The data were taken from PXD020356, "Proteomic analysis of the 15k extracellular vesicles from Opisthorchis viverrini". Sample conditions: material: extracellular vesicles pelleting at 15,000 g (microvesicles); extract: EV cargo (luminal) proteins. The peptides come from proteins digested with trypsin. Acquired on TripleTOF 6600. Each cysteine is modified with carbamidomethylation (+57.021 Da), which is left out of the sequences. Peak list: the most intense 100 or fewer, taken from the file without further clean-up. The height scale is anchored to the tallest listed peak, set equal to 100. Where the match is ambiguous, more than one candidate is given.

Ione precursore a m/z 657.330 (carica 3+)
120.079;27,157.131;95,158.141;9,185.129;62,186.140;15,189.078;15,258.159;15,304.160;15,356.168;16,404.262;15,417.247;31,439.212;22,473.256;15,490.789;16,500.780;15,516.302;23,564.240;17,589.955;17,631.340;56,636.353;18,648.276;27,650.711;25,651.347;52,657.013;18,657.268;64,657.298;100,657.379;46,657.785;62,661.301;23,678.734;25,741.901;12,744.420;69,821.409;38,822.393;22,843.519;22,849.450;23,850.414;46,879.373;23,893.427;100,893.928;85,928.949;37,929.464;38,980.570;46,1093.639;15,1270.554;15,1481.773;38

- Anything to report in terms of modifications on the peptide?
  No modification to report.

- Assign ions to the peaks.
  304.16 y2 +ER, 417.25 y3 +I, 631.34 y5 +DV, 744.42 y6 +I, 980.57 y8 +HV, 490.79 y8++, 1093.64 y9 +I, 1481.77 y12 +WDS, 821.41 y13++ +C, 893.43 y15++ +SG, 928.95 y16++ +A, 185.13 b2 +LA, 564.24 b10++, 157.13 a2, 893.93 y15++ 13C

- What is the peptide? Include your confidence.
  LASGCWDSIHVIDVIER
ID confidence: very high
Could also be: none found

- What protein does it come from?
  F-actin-capping protein subunit beta (T265_05089, A0A074ZX82), residues 173 to 189; number of other genes with the same peptide: 1.

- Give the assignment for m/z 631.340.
  m/z: 631.340 | Ion: y5 | Description: the last 5 residues (DVIER), charge 1+

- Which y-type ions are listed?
  y2, y3, y5, y6, y8, y9, y12, y13, y15 and y16.